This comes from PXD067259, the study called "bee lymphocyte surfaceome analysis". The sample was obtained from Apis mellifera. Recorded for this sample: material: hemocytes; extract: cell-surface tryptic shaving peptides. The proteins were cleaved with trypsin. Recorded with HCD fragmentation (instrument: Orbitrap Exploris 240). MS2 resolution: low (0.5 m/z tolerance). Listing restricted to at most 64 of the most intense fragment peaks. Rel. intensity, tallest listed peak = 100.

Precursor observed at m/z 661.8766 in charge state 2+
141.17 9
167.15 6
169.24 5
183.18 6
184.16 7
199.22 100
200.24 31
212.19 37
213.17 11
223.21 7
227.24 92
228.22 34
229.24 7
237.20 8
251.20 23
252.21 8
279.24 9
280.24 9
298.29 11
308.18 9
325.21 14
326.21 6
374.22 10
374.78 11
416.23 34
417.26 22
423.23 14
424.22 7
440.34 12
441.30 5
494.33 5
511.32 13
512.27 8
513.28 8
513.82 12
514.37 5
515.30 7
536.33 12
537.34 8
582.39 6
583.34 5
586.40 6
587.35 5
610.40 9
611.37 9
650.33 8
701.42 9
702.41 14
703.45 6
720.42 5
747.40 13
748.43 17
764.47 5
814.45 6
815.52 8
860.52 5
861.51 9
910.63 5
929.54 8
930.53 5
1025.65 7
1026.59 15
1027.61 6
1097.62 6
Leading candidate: LLAPNIDAVHLF (confidence 99%)
Mods: none | Formula: C63H99N15O16 | Calculated monoisotopic mass: 1321.7394 Da | Bonds covered: 8 of 11 | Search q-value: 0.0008 | Protein: Chitinase-like protein EN03 isoform X1 (LOC413324, A0A7M7IRR6) | Position in protein: 237-248 | Observed mass: 1321.739 Da | Residues the ladder does not order: P4-N5, L11-F12
Fragment assignments: a2 at 199.22; b2 at 227.24; y2 at 279.24; b3-H2O at 280.24; b3 at 298.29; y3 at 416.23; y4 at 515.30; y5 at 586.40; y6 at 701.42; b7-NH3 at 720.42; y7 at 814.45; y8-H2O at 910.63; y9 at 1025.65; b10-H2O at 1026.59